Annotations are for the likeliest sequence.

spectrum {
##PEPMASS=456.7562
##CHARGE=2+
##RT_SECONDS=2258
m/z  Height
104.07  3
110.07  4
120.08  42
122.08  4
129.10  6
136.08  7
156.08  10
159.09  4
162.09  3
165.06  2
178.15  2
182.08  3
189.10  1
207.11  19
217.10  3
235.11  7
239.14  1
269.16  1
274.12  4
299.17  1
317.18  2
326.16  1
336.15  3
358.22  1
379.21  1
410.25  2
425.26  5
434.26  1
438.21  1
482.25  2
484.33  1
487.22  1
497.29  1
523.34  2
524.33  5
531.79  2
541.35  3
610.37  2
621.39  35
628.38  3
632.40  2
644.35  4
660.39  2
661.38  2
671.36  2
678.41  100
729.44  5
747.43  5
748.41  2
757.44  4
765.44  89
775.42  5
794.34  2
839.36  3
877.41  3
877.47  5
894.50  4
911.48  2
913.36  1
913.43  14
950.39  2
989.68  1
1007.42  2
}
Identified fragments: {"y1 +H": 156.08, "y2 +L": 269.16, "y3 +R": 425.26, "y4 +V": 524.33, "y5 +P": 621.39, "y6 +G": 678.41, "y7 +S": 765.44, "b2 +FS": 235.11, "b6": 644.35, "b7 +L": 757.44, "y6-NH3": 661.38, "y7-H2O": 747.43, "y7-NH3": 748.41, "b2-H2O": 217.10, "b3-H2O": 274.12, "a2": 207.11, "a7": 729.44, "int GPVR": 410.25, "imm(H)": 110.07, "imm(F)": 120.08}
Sequence: FSGPVRLH
Confidence in the match: near certain
Alternatives: nothing close
Mass error: +0.1 ppm | Explained intensity: 75% | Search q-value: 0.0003 | Source protein: Oxysterol-binding protein-related protein 3 (OSBPL3, Q9H4L5) | Species: Homo sapiens | Observed mass: 911.498 Da

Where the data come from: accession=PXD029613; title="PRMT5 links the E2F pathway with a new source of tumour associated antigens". Origin (species): Homo sapiens. Conditions of this sample: strain: HCT116; material: colon cancer cells. The peptides went into the measurement without being digested by a protease. Instrument of acquisition: Orbitrap Fusion Lumos.